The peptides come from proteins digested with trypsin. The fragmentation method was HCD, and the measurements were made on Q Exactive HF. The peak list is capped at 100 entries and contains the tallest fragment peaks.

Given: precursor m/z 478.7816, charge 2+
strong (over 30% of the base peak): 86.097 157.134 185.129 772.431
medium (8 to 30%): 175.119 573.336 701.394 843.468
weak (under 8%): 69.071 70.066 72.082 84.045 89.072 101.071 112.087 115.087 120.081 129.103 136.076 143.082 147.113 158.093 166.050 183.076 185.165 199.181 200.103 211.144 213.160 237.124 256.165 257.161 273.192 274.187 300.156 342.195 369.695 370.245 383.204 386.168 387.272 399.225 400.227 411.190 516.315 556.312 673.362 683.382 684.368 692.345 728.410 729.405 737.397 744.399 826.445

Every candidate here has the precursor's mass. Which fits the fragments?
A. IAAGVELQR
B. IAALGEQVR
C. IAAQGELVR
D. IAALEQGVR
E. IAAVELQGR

Pick C, IAAQGELVR. b and y ions matched: 6 for A, 8 for B, 10 for C, 8 for D and 6 for E.

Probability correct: 99%
Fragment annotation: 175.119 -> y1 | 274.187 -> y2 | 387.272 -> y3 | 516.315 -> y4 | 573.336 -> y5 | 701.394 -> y6 | 772.431 -> y7 | 843.468 -> y8 | 185.129 -> b2 | 256.165 -> b3 | 158.093 -> y1-NH3 | 257.161 -> y2-NH3 | 370.245 -> y3-NH3 | 556.312 -> y5-NH3 | 684.368 -> y6-NH3 | 342.195 -> y6-H2O 2+ | 826.445 -> y8-NH3 | 157.134 -> a2 | 115.087 -> AA-CO internal | 143.082 -> AA internal | 185.165 -> LV-CO internal | 200.103 -> AQ internal | 213.160 -> LV internal | 300.156 -> GEL internal | 386.168 -> AQGE internal | 399.225 -> GELV internal | 72.082 -> imm. V | 84.045 -> imm. E-H2O | 86.097 -> imm. L/I | 101.071 -> imm. Q | 112.087 -> imm. R-NH3